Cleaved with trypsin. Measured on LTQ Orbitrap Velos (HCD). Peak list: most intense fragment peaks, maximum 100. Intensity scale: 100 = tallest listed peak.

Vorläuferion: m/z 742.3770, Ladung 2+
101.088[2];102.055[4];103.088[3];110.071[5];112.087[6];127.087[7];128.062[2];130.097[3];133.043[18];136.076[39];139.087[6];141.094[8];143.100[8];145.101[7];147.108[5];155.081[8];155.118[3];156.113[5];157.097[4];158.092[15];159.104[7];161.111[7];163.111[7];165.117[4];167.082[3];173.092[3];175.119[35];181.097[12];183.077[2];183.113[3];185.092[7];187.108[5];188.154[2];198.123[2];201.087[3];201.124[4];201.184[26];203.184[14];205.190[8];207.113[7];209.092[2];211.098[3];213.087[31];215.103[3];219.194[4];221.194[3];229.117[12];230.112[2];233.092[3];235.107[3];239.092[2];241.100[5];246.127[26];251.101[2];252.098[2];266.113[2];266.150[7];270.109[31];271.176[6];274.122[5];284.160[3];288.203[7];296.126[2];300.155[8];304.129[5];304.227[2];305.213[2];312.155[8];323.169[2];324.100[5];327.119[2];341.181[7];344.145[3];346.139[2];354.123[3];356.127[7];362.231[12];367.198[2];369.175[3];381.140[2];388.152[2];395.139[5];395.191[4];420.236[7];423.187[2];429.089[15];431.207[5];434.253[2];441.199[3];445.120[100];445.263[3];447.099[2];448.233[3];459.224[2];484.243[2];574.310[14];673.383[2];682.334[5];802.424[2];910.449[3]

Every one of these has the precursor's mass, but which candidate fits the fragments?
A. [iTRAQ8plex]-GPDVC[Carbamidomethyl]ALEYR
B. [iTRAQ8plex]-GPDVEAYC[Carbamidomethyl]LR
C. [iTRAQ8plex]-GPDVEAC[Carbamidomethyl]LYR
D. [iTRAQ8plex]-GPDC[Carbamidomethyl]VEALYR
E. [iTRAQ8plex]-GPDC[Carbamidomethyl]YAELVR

B fits best. b and y ions matched: 5 for A, 9 for B, 7 for C, 4 for D and 4 for E.

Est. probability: 99%
Annotated peaks: imm(Y) at 136.076, y1+ at 175.119, imm(C(cam)) at 133.043, y1-NH3+ at 158.092, b3+ at 574.310, b1+ at 362.231, y2+ at 288.203, imm(R-NH3) at 112.087, y2-NH3+ at 271.176, y3-NH3+ at 431.207, y5+ at 682.334, imm(E) at 102.055, y7+ at 910.449, y3+ at 448.233, b4+ at 673.383, b5+ at 802.424, tag ion at 305.213